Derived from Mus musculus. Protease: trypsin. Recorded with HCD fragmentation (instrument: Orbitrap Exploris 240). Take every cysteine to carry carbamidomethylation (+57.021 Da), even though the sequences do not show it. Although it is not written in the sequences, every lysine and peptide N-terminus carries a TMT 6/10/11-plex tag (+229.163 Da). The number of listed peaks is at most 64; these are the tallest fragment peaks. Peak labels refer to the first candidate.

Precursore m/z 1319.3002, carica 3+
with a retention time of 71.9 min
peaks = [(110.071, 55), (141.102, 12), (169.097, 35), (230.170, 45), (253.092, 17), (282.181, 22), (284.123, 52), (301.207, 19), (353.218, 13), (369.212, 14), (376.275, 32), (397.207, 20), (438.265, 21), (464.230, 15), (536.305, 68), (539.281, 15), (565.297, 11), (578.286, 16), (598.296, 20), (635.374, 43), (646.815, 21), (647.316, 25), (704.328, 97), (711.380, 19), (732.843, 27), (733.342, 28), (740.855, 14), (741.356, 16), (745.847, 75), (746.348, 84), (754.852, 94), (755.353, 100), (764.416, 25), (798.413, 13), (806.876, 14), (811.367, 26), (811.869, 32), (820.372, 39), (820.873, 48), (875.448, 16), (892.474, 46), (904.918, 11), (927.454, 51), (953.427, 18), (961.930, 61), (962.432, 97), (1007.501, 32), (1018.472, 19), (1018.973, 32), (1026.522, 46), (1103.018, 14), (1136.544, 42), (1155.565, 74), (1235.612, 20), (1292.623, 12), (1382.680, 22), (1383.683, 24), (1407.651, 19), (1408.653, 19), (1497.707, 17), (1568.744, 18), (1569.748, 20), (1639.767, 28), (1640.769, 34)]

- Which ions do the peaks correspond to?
  m/z 376.275: y1
m/z 536.305: y2
m/z 635.374: y3
m/z 764.416: y4
m/z 892.474: y5
m/z 1007.501: y6
m/z 1136.544: y7
m/z 1235.612: y8
m/z 1382.680: y9
m/z 1497.707: y10
m/z 1568.744: y11
m/z 301.207: b1
m/z 438.265: b2
m/z 598.296: b3
m/z 711.380: b4
m/z 798.413: b5
m/z 927.454: b6
m/z 464.230: b6++
m/z 1026.522: b7
m/z 1155.565: b8
m/z 578.286: b8++
m/z 1292.623: b9
m/z 646.815: b9++
m/z 1407.651: b10
m/z 704.328: b10++
m/z 754.852: b11++
m/z 820.372: b12++
m/z 961.930: b15++
m/z 1018.472: b16++
m/z 875.448: y5-NH3
m/z 745.847: b11-H2O++
m/z 811.367: b12-H2O++
m/z 141.102: int. PA-CO
m/z 169.097: int. PA
m/z 253.092: int. HD
m/z 282.181: int. LPA
m/z 284.123: int. PAD
m/z 353.218: int. PAIA
m/z 397.207: int. PADL
m/z 539.281: int. PAIAAD
m/z 565.297: int. PADLPA
m/z 110.071: Imm-H
m/z 230.170: intact tag
m/z 647.316: b9++ M+1
m/z 746.348: b11-H2O++ M+1
m/z 755.353: b11++ M+1
m/z 811.869: b12-H2O++ M+1
m/z 820.873: b12++ M+1
m/z 962.432: b15++ M+1
m/z 1018.973: b16++ M+1
m/z 1383.683: y9 M+1
m/z 1408.653: b10 M+1
m/z 1569.748: y11 M+1

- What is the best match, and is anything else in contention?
  AHCLSEVEHDTMPADLPAIAADFVEDQEVCK, probability 99%

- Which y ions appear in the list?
  y1, y2, y3, y4, y5, y6, y7, y8, y9, y10 and y11.

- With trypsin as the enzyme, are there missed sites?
  No, none.

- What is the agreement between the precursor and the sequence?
  Computed m/z 1319.3021, giving -1.4 ppm error.

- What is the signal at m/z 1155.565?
  m/z 1155.565 represents b8, namely the first 8 residues (AHCLSEVE), charge 1+.